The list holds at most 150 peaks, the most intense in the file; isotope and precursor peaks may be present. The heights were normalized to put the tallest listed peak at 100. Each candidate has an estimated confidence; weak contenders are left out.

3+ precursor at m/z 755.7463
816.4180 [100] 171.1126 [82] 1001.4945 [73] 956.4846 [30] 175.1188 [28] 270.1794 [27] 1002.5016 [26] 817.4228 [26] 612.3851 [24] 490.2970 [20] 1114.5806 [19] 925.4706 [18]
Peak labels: y1 +R (175.12) | y4 +TTI (490.30) | y7 +PND (816.42) | y9 +NA (1001.49) | y10 +I (1114.58) | b2 +AV (171.11) | b3 +V (270.18) | b10 (925.47) | y7+i (817.42) | y9+i (1002.50)
Candidate: AVVAAAQEQGLIINAPNDTTIR
Conf.: good
Modifications: none | Molecular formula: C97H165N29O33 | Theoretical neutral mass: 2264.2125 Da | Bonds covered: 8 of 21 | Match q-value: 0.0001 | Neutral mass: 2264.217 Da | Residues whose order the peaks leave open: A1-V2, A4-G10, N14-A15, P16-D18, T19-I21

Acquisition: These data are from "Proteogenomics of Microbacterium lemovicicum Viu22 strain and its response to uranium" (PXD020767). Organism of origin: Microbacterium sp. LEw-1055. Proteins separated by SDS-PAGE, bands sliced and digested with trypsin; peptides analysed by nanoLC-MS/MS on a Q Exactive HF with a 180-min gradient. Sample details: strain: Viu22. Enzymatic digestion was performed using trypsin. Recorded on Q Exactive HF.